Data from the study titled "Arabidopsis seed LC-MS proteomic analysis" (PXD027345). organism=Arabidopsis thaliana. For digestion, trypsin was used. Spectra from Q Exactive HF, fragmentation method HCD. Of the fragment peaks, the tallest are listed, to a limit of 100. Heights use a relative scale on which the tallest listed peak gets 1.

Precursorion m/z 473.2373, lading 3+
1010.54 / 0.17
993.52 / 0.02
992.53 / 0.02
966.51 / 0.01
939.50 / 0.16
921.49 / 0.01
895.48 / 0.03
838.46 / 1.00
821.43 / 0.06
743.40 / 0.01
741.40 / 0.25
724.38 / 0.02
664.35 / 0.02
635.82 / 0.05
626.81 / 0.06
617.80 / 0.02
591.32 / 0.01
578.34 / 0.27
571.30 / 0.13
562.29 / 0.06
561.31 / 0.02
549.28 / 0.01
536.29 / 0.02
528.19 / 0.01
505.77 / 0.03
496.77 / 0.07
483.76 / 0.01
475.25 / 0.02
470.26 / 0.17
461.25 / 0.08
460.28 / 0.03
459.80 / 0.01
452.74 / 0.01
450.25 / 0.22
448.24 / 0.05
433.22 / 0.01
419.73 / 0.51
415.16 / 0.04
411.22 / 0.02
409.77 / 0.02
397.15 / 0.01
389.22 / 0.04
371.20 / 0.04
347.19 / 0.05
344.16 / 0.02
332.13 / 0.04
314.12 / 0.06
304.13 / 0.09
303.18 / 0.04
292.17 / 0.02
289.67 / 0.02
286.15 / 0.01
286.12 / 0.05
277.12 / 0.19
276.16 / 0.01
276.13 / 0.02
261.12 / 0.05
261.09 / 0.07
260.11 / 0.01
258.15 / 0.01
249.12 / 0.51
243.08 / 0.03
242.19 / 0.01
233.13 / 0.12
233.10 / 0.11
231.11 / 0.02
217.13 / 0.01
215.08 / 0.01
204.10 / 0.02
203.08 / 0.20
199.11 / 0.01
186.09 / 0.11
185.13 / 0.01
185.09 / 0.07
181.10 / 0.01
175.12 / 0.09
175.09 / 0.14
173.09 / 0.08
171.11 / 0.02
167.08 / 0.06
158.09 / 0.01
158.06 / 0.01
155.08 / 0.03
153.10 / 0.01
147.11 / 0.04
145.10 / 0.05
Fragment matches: int. AT-CO at 145.10; int. AT-H2O at 155.08; y1-NH3 at 158.09; int. TP-CO at 171.11; int. AT at 173.09; int. MA-CO at 175.09; y1 at 175.12; int. TP-H2O at 181.10; int. TP at 199.11; int. MA at 203.08; int. EM-CO at 233.10; int. PY-CO at 233.13; int. EM-H2O at 243.08; a2 at 249.12; int. EM at 261.09; int. PY at 261.12; b2 at 277.12; int. MAT-H2O at 286.12; y2-NH3 at 286.15; y4²⁺ at 289.67; int. YK at 292.17; y2 at 303.18; int. MAT at 304.13; int. EMA-H2O at 314.12; int. EMA at 332.13; y5²⁺ at 371.20; int. PYK at 389.22; y6-NH3²⁺ at 411.22; y6²⁺ at 419.73; y3-NH3 at 433.22; y3 at 450.25; y7-H2O²⁺ at 461.25; y7²⁺ at 470.26; y8-H2O²⁺ at 496.77; y8²⁺ at 505.77; int. PYKF at 536.29; y4-NH3 at 561.31; y9-H2O²⁺ at 562.29; y9²⁺ at 571.30; y4 at 578.34; y10-H2O²⁺ at 626.81; y10²⁺ at 635.82; y5-NH3 at 724.38; y5 at 741.40; y6-NH3 at 821.43; y6 at 838.46; y7-H2O at 921.49; y7 at 939.50; y8-H2O at 992.53; y8-NH3 at 993.52; y8 at 1010.54
Possible peptides:
1. FEMATPYKFQR 99%
Modified residues: none
Chemical formula: C66H96N16O17S
Cleavages seen: 10 of 10
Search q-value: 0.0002
Precursor neutral mass: 1416.690 Da